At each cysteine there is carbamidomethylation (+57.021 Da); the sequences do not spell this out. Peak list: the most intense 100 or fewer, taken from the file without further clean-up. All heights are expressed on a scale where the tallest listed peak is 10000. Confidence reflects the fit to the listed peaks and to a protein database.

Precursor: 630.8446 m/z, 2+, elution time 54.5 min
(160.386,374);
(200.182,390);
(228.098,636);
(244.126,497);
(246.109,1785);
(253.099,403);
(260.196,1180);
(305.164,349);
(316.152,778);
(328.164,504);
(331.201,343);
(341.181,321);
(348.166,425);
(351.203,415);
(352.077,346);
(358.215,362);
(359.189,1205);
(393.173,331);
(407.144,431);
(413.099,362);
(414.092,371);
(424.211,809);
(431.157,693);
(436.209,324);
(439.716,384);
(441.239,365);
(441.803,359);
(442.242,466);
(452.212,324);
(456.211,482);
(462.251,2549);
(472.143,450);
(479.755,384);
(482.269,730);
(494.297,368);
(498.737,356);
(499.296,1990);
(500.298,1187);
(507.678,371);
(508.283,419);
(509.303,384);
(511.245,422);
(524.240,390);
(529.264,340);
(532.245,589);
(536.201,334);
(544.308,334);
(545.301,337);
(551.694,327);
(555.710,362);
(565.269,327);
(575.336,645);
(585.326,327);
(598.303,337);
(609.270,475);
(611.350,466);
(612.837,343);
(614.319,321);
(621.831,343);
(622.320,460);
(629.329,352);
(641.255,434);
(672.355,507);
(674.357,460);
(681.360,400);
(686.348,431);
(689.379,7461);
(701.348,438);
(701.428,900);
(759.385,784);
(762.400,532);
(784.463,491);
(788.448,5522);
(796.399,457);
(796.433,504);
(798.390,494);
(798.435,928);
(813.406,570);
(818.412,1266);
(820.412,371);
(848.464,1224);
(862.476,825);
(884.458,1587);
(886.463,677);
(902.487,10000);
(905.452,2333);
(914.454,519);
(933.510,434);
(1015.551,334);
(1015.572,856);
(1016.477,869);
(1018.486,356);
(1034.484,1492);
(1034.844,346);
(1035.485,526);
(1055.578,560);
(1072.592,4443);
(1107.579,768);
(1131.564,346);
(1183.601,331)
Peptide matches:
#1 STGINVNISDLK (almost certain, 99%)
Mods: none
Formula: C53H93N15O20
Monoisotopic mass: 1259.6721 Da
Cleavages seen: 9 of 11
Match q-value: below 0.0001
Measured neutral mass: 1259.675 Da
Order not shown by the fragments: S1-T2, L11-K12
Fragment annotation:
m/z 228.098: b3-H2O
m/z 246.109: b3
m/z 260.196: y2
m/z 341.181: b4-H2O
m/z 359.189: b4
m/z 456.211: b5-NH3
m/z 462.251: y4
m/z 508.283: y9^2
m/z 575.336: y5
m/z 621.831: precursor-H2O^2
m/z 622.320: precursor-NH3^2
m/z 672.355: y6-NH3
m/z 686.348: b7
m/z 689.379: y6
m/z 788.448: y7
m/z 886.463: b9
m/z 902.487: y8
m/z 1015.572: y9
m/z 1055.578: y10-NH3
m/z 1072.592: y10

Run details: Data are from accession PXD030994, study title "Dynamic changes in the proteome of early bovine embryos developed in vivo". Derived from Bos taurus. Sample conditions: strain: Holstein (donor dams); material: pooled embryos; setting: developed in vivo; time: 8-12 cell stage. The digestion used trypsin. The experiment used timsTOF Pro as its mass spectrometer.